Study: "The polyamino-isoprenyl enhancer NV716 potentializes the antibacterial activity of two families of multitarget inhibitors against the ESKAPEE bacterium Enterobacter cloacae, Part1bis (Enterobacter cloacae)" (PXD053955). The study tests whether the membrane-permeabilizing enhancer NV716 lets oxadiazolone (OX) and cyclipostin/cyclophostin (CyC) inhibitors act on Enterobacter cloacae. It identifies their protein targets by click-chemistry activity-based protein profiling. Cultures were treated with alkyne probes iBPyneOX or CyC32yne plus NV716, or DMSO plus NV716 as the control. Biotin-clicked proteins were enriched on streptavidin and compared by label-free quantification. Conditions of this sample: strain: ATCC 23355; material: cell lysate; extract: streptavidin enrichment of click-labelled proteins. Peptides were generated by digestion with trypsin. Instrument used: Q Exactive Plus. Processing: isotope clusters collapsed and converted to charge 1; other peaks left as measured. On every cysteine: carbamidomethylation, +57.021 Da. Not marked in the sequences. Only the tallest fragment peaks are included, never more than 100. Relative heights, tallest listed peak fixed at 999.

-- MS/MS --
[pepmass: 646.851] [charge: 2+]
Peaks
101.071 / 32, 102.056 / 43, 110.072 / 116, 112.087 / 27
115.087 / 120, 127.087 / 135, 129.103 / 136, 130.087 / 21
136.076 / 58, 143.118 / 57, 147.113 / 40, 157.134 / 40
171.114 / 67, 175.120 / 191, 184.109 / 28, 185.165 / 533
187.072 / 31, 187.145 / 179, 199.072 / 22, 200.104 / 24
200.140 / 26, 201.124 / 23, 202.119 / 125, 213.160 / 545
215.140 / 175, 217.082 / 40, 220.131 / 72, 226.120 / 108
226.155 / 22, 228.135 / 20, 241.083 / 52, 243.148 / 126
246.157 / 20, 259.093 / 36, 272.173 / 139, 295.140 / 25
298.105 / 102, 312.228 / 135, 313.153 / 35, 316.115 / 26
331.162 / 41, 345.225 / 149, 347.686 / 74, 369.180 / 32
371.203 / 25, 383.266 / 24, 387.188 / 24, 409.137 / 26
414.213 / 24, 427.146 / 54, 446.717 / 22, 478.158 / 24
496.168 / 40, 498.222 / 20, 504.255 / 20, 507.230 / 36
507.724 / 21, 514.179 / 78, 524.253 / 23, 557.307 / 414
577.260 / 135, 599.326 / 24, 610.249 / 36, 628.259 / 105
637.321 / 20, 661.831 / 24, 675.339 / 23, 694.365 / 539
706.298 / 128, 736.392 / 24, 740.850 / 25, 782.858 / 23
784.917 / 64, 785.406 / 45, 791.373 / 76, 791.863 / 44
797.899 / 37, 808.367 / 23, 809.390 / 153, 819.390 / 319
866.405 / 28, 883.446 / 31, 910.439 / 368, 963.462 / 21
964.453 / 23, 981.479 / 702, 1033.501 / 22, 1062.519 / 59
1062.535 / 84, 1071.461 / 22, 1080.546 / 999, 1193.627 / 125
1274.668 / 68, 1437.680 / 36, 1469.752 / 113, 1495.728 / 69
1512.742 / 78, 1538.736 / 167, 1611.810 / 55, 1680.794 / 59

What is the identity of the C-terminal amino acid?
Residue: arginine (R).

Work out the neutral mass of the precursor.
1291.687 Da, where the mass equals 2 times (m/z − 1.00728).

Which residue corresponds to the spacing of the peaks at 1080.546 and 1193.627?
A residue mass of 113.084, that of leucine or isoleucine (L/I), matches the observed gap of 113.081.

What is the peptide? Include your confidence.
VIVATDHPDVAR
Reliability: very high, 99%
Competing matches: none found

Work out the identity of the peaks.
H immonium: 110.072
R-NH3 immonium: 112.087
internal VA-CO: 143.118
internal VA: 171.114
y(1): 175.120
a(2): 185.165
internal TD-H2O: 199.072
b(2): 213.160
internal TD: 217.082
y(2): 246.157
b(3): 312.228
y(3): 345.225
y(6) 2+: 347.686
b(4): 383.266
internal VATD: 387.188
y(8)-H2O 2+: 446.717
y(5): 557.307
y(6): 694.365
y(7): 809.390
y(8): 910.439
y(9)-H2O: 963.462
y(9)-NH3: 964.453
y(9): 981.479
y(10)-H2O: 1062.535
y(10): 1080.546
y(11): 1193.627

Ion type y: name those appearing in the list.
y1, y2, y3, y5, y6, y7, y8, y9, y10 and y11.

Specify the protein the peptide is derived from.
3-deoxy-manno-octulosonate cytidylyltransferase (kdsB, A0A7H8UIM8), residues 45 to 56.